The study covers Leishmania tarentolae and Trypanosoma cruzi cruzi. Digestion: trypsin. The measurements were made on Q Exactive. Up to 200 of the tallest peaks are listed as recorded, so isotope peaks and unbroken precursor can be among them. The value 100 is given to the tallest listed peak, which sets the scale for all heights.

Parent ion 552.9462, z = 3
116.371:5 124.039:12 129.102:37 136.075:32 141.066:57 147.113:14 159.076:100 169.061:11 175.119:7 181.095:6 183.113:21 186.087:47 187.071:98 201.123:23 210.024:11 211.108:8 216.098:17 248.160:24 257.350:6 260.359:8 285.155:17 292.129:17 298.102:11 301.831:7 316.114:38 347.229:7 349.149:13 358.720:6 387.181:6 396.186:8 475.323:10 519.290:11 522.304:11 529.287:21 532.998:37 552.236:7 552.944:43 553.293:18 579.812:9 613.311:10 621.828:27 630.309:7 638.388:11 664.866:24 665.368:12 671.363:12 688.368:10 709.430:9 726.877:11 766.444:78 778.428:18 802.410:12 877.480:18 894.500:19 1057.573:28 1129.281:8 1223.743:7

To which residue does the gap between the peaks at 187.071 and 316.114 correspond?
Observed 129.043, residue mass 129.043, matched to glutamate (E).

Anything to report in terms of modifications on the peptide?
Nope.

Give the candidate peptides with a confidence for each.
GEEVGQYQGAYKVTK (99%)

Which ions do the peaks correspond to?
147.11 is y1; 248.16 is y2; 347.23 is y3; 475.32 is y4; 638.39 is y5; 709.43 is y6; 766.44 is y7; 894.50 is y8; 1057.57 is y9; 529.29 is y9++; 621.83 is y11++; 671.36 is y12++; 187.07 is b2; 316.11 is b3; 129.10 is y1-H2O; 877.48 is y8-NH3; 613.31 is y11-NH3++; 726.88 is y13-H2O++; 169.06 is b2-H2O; 298.10 is b3-H2O; 159.08 is a2; 552.94 is parent+++; 183.11 is internal VT-H2O; 186.09 is internal GQ; 201.12 is internal VT; 285.16 is internal VGQ; 292.13 is internal QY; 349.15 is internal GQY; 136.08 is imm. Y